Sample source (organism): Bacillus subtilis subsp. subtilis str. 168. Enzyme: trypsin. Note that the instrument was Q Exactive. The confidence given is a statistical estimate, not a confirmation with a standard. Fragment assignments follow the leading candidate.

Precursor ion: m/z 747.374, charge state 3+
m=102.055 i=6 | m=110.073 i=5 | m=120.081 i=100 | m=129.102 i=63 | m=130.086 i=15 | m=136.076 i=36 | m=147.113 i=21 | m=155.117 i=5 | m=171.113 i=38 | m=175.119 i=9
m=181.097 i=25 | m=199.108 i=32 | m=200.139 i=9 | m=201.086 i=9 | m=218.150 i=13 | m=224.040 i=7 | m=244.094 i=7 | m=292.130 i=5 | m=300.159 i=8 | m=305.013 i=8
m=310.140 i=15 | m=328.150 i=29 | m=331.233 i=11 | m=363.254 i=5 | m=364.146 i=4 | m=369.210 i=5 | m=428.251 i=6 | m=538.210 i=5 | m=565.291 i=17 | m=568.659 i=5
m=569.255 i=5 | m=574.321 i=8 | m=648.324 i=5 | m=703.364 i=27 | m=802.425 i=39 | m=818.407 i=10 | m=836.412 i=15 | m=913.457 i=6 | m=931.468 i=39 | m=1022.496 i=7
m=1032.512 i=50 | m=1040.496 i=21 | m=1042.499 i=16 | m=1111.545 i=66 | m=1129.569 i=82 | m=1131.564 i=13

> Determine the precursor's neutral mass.
First m/z − 1.00728, then × 3: 2239.100 Da.

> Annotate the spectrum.
y1 +K = 147.113 | y2 +A = 218.150 | y3 +L = 331.233 | y5 +NE = 574.321 | y6 +E = 703.364 | y7 +V = 802.425 | y8 +E = 931.468 | y9 +T = 1032.512 | y10 +P = 1129.569 | y10²⁺ = 565.291 | b4 = 428.251 | b6 +YG = 648.324 | b8 +TS = 836.412 | b10 +FG = 1040.496 | b11 +A = 1111.545 | y1-H2O = 129.102 | y1-NH3 = 130.086 | y2-H2O = 200.139 | y8-H2O = 913.457 | b8-H2O = 818.407 | b10-H2O = 1022.496 | int. VA = 171.113 | int. PT-H2O = 181.097 | int. PT = 199.108 | int. AE = 201.086 | int. EN = 244.094 | int. SFG = 292.130 | int. PTE-H2O = 310.140 | int. PTE = 328.150 | immonium E = 102.055 | immonium F = 120.081 | immonium Y = 136.076

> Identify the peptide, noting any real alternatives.
1) KVAEYGTSFGAPTEVENELAK 99%

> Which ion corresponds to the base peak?
m/z 120.081 represents immonium F, namely the immonium ion of phenylalanine.